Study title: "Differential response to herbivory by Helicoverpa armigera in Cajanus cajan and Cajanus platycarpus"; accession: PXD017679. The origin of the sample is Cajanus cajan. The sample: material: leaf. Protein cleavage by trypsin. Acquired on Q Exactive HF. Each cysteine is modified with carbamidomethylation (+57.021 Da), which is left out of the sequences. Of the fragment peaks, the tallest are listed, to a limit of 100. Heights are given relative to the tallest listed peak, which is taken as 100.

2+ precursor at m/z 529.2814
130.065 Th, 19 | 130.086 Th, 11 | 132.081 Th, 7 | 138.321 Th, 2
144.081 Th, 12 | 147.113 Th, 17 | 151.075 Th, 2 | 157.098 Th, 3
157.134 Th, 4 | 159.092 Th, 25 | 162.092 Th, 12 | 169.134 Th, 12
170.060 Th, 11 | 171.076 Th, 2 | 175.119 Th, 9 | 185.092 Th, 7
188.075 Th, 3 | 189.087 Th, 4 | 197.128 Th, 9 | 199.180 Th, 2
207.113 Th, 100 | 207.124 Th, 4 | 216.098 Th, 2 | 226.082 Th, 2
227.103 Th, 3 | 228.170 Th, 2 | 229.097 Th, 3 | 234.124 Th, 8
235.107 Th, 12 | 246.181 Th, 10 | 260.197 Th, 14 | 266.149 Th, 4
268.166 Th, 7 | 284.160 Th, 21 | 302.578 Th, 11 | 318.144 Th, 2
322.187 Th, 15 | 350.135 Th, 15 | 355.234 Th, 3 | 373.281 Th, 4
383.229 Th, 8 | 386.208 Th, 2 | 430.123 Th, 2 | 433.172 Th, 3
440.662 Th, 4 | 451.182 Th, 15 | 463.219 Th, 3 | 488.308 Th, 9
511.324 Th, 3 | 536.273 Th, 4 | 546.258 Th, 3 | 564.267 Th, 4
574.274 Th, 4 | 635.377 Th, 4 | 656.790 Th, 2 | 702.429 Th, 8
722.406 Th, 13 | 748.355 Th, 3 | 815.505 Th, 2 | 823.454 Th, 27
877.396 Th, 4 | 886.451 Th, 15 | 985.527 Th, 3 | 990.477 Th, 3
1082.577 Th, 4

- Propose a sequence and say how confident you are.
  #1 SFTSFDLLK - high, 99%

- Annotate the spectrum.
  207.113 a_2, 823.454 y_7, 147.113 y_1, 350.135 internal SFD, 451.182 internal TSFD, 260.197 y_2, 722.406 y_6, 235.107 b_2, 130.086 y_1-NH3, 488.308 y_4, 373.281 y_3, 635.377 y_5, 463.219 internal SFDL, 318.144 b_3-H2O

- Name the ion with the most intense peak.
  m/z: 207.113 | Ion: a_2 | Description: the first 2 residues (SF), charge 1+, minus CO

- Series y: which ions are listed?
  y1, y2, y3, y4, y5, y6 and y7.